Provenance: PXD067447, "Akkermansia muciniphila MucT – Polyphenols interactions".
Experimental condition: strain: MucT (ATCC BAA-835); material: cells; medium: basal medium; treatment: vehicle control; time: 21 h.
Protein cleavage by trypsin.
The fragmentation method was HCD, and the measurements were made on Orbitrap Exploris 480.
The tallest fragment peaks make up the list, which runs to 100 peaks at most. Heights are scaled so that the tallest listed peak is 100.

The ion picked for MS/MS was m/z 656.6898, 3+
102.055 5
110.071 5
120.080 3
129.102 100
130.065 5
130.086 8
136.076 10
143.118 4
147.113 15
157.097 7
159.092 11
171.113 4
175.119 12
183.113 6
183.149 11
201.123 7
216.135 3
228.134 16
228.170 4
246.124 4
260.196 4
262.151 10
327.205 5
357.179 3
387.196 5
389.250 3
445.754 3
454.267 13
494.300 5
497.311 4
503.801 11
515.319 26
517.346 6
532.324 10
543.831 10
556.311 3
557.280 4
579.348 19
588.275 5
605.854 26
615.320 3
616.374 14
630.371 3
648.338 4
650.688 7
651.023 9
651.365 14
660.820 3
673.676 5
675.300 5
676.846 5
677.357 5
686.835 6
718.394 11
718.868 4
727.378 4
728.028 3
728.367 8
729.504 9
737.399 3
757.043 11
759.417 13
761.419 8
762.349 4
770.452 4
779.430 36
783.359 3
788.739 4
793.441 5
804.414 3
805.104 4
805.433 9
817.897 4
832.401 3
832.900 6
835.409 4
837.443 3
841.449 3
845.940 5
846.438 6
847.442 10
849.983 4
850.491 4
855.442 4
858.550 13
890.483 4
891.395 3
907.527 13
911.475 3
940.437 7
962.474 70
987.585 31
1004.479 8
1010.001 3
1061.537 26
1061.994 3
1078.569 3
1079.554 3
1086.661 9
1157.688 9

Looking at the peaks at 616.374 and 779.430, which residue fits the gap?
Between the peaks lies a gap of 163.056, matching tyrosine (Y), for which the residue mass is 163.063.

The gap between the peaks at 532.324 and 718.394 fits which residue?
The gap amounts to 186.070; the matching residue is tryptophan (W) at residue mass 186.079.

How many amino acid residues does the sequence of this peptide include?
Its length is 16 residues.

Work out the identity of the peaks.
m/z 147.113: y1 +K
m/z 260.196: y2 +L
m/z 515.319: y5 +PGT
m/z 616.374: y6 +T
m/z 779.430: y7 +Y
m/z 907.527: y8 +K
m/z 454.267: y8^2+
m/z 503.801: y9^2+ +V
m/z 718.868: y12^2+ +WED
m/z 532.324: b4
m/z 718.394: b5 +W
m/z 847.442: b6 +E
m/z 962.474: b7 +D
m/z 1061.537: b8 +V
m/z 676.846: b10^2+ +KY
m/z 727.378: b11^2+ +T
m/z 804.414: b13^2+ +PG
m/z 911.475: b15^2+ +TL
m/z 129.102: y1-H2O
m/z 130.086: y1-NH3
m/z 201.123: y4-NH3^2+
m/z 497.311: y5-H2O
m/z 761.419: y7-H2O
m/z 445.754: y8-NH3^2+
m/z 845.940: b14-H2O^2+
m/z 846.438: b14-NH3^2+
m/z 650.688: prec-H2O^3+
m/z 651.023: prec-NH3^3+
m/z 228.170: VK internal
m/z 357.179: TPGT internal
m/z 102.055: Imm-E
m/z 136.076: Imm-Y
m/z 159.092: Imm-W

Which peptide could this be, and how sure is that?
YRLVWEDVKYTPGTLK
Conf.: 0.99
Apparently also in the isolation window: GVAVEEIVKLTR, charge 2, m/z 657.39; its peaks: b2 157.097, y1 175.119, b3 228.134, b4 327.205, y3 389.250, y4 517.346, y8 987.585, y10 1157.688